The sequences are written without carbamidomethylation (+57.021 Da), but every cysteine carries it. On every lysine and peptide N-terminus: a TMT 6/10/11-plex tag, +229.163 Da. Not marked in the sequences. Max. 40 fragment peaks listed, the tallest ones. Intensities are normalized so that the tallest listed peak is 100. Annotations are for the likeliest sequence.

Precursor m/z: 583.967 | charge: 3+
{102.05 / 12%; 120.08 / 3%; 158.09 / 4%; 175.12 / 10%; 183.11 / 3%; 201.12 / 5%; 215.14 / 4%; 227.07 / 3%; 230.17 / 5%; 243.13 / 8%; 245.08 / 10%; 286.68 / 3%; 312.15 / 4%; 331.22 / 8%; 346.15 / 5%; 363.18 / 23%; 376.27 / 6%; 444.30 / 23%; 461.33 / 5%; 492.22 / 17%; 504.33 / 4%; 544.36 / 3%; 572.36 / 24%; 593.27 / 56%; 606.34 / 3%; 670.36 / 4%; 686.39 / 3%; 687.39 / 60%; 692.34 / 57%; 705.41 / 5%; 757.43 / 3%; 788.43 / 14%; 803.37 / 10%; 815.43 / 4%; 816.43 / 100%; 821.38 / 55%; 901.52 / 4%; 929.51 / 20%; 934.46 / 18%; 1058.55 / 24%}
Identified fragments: 175.12: y1 +R, 363.18: y3 +GM, 492.22: y4 +E, 593.27: y5 +T, 692.34: y6 +V, 821.38: y7 +E, 934.46: y8 +L, 331.22: b1 +T, 444.30: b2 +L, 572.36: b3 +Q, 687.39: b4 +D, 816.43: b5 +E, 929.51: b6 +L, 1058.55: b7 +E, 158.09: y1-17, 346.15: y3-17, 803.37: y7-18, 670.36: b4-17, 544.36: a3, 788.43: a5, 901.52: a6, 183.11: internal-VT-18, 201.12: internal-VT, 215.14: internal-EL-28, 227.07: internal-DE-18, 243.13: internal-EL, 245.08: internal-DE, 102.05: imm E, 230.17: intact tag
Candidates:
1) TLQDELEVTEGMR | 0.99
Formula: C70[13C]4H125N18[15N]O27S; Monoisotopic mass: 1748.8818 Da; Bond coverage: 11 of 12; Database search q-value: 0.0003

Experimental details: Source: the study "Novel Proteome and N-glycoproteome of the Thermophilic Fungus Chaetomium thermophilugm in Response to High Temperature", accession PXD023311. Taxon: Thermochaetoides thermophila. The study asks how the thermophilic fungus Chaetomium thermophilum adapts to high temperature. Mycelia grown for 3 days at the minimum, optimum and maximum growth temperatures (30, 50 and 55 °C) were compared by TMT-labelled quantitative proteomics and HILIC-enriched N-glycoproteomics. Experimental condition: strain: CGMCC 3.17990; material: mycelium; medium: CCM medium; time: 3 days growth; temperature: 30, 50 and 55 °C mixed in one TMT set; fraction: 1. The protein sample was treated with trypsin for digestion. Measured on Q Exactive Plus (HCD).